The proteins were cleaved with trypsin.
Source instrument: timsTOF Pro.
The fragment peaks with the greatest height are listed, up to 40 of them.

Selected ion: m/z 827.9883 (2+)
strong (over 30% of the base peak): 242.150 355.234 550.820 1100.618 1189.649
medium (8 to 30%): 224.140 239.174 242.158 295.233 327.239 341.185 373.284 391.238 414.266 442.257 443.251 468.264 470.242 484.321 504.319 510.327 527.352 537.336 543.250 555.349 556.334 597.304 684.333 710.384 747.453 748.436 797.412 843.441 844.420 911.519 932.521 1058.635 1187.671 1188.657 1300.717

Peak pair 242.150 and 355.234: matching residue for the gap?
Subtraction gives 113.084, which matches the residue mass of leucine or isoleucine (L/I) (113.084).

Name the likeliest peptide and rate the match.
GALILSPAWIEIMIK
How sure: secure
Next best: -

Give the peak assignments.
224.140 = b3-H2O; 242.150 = b3; 327.239 = a4; 355.234 = b4; 391.238 = y3; 468.264 = PAWI internal; 504.319 = y4; 527.352 = a6; 537.336 = b6-H2O; 550.820 = y9 2+; 555.349 = b6; 597.304 = PAWIE internal; 710.384 = PAWIEI internal; 932.521 = y7; 1100.618 = y9; 1187.671 = y10; 1300.717 = y11

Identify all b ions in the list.
b3, b4 and b6.

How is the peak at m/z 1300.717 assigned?
m/z: 1300.717 | Ion: y11 | Description: the last 11 residues (LSPAWIEIMIK), charge 1+